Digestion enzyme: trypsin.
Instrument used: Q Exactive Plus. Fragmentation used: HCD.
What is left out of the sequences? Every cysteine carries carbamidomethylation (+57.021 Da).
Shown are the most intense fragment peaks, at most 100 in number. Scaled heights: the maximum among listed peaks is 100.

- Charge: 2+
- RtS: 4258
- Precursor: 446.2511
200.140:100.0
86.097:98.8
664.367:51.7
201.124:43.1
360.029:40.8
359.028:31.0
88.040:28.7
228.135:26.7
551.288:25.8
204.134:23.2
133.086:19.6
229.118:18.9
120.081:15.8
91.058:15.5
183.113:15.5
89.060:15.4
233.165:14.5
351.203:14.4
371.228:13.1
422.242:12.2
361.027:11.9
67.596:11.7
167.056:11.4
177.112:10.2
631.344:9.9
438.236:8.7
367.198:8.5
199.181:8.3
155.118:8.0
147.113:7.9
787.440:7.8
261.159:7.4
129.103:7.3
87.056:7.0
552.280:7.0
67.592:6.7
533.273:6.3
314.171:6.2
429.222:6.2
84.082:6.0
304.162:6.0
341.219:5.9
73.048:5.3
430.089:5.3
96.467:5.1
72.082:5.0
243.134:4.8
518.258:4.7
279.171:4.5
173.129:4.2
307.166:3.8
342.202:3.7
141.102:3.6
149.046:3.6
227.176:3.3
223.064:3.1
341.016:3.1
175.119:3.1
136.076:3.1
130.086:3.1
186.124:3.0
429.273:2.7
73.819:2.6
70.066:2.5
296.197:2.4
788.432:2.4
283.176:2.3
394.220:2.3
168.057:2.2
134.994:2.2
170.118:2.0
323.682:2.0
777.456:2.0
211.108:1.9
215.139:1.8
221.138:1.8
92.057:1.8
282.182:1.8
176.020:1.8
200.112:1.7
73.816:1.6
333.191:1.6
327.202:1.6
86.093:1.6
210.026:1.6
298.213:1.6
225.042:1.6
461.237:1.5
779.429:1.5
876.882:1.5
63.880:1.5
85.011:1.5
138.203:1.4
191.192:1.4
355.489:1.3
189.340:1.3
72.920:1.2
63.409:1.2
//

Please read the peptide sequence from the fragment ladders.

Precursor m/z 446.2511 at 2+ works out to 890.488 Da neutral mass.

The y series is read from the C-terminus and starts from water plus a proton (19.018):
y1 147.113: +128.095 = K
y2 204.134: +57.021 = G
y3 351.203: +147.069 = F
y4 422.242: +71.039 = A
y5 551.288: +129.046 = E
y6 664.367: +113.079 = L/I
y7 777.456: +113.089 = L/I
What is left from the last y ion to MH+: 114.04 = N

Reading from the N-terminal end, the b series starts at a proton (1.007):
b2 228.135: +227.128 = a mass that would fit A + R, or L/I + N, or Q + V
b3 341.219: +113.084 = L/I

The peptide in the match is NLIEAFGK, at 890.486 Da by calculation. The mass differences alone cannot distinguish L from I.

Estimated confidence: 0.99
Annotation: 147.113 = y1 +K, 204.134 = y2 +G, 351.203 = y3 +F, 422.242 = y4 +A, 551.288 = y5 +E, 664.367 = y6 +I, 777.456 = y7 +L, 228.135 = b2 +NL, 341.219 = b3 +I, 129.103 = y1-H2O, 130.086 = y1-NH3, 186.124 = y2-H2O, 333.191 = y3-H2O, 533.273 = y5-H2O, 323.682 = y6-H2O++, 211.108 = b2-NH3, 87.056 = a1, 200.140 = a2, 199.181 = int. LI-CO, 215.139 = int. IE-CO, 227.176 = int. LI, 243.134 = int. IE, 314.171 = int. IEA, 84.082 = imm K-NH3, 86.097 = imm L/I, 120.081 = imm F